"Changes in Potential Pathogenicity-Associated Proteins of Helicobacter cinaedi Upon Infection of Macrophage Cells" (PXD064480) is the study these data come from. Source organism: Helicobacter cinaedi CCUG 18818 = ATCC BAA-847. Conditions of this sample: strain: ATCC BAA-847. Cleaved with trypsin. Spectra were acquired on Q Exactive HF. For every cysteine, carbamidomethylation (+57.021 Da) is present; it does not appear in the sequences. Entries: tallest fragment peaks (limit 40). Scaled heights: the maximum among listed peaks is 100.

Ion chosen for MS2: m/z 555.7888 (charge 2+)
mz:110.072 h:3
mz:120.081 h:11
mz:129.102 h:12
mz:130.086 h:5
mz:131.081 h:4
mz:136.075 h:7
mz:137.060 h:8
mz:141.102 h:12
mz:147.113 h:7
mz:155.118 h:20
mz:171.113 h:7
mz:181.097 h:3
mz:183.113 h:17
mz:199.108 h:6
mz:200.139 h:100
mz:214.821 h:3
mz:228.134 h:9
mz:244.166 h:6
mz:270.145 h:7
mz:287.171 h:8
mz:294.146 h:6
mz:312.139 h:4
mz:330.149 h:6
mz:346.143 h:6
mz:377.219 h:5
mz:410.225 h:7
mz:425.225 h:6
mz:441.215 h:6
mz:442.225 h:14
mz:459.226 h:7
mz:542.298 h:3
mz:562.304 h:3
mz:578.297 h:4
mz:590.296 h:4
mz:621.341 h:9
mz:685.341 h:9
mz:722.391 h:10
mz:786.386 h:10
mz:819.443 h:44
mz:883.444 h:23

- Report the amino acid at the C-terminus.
  That is lysine (K).

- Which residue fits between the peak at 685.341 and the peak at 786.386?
  Spacing 101.045 -> threonine (T), residue mass 101.048.

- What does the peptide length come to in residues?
  Number of residues: 9.

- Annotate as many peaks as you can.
    147.113 y1 +K
  294.146 y2 +M(+15.99)
  441.215 y3 +F
  685.341 y5 +ML
  786.386 y6 +T
  883.444 y7 +P
  442.225 y7(2+)
  228.134 b2 +NI
  129.102 y1-H2O
  130.086 y1-NH3
  377.219 y3-CH4SO
  621.341 y5-CH4SO
  722.391 y6-CH4SO
  819.443 y7-CH4SO
  410.225 y7-CH4SO(2+)
  200.139 a2
  171.113 internal-PT-CO
  181.097 internal-PT-H2O
  199.108 internal-PT
  312.139 internal-PTM-H2O
  330.149 internal-PTM
  590.296 internal-PTMLF
  120.081 immonium F

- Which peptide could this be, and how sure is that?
  NIPTMLFM(+15.99)K - 95%

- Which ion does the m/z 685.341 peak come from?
  Peak m/z 685.341 -> y5: the last 5 residues (MLFMK), charge 1+.